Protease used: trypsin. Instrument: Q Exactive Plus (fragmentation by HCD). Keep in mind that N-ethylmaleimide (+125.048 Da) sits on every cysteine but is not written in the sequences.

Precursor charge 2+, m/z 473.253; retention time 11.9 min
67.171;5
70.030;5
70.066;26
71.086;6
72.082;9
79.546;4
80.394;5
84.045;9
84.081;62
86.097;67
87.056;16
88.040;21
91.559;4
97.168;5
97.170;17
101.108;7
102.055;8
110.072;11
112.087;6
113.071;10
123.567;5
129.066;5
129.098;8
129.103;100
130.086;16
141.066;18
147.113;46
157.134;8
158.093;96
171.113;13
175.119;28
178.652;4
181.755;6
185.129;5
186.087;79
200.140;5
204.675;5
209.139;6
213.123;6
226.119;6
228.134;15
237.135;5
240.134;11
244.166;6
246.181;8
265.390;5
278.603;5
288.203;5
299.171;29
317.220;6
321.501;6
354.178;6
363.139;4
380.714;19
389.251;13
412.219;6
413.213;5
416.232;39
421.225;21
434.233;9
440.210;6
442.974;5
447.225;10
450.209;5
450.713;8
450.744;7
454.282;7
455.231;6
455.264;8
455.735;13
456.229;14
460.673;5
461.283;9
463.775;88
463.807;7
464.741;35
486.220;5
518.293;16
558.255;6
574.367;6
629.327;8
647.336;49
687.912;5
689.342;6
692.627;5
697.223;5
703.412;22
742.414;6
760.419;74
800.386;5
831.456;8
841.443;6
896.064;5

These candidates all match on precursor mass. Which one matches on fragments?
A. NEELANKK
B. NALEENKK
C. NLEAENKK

NALEENKK (B).

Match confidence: 99%
Fragment ions:
ion	m/z
y1-H2O	129.103
a2	158.093
b2	186.087
y6	760.419
L/I immonium	86.097
K-NH3 immonium	84.081
y5	647.336
y1	147.113
y7^2+	416.232
prec-NH3^2+	464.741
b3	299.171
y6^2+	380.714
y4	518.293
y1-NH3	130.086
a1	87.056
y3	389.251
E-H2O immonium	84.045
internal-AL-CO	157.134
E immonium	102.055
y7	831.456
y5-H2O	629.327
K immonium	101.108
y6-H2O	742.414
internal-AL	185.129
internal-LEEN	486.220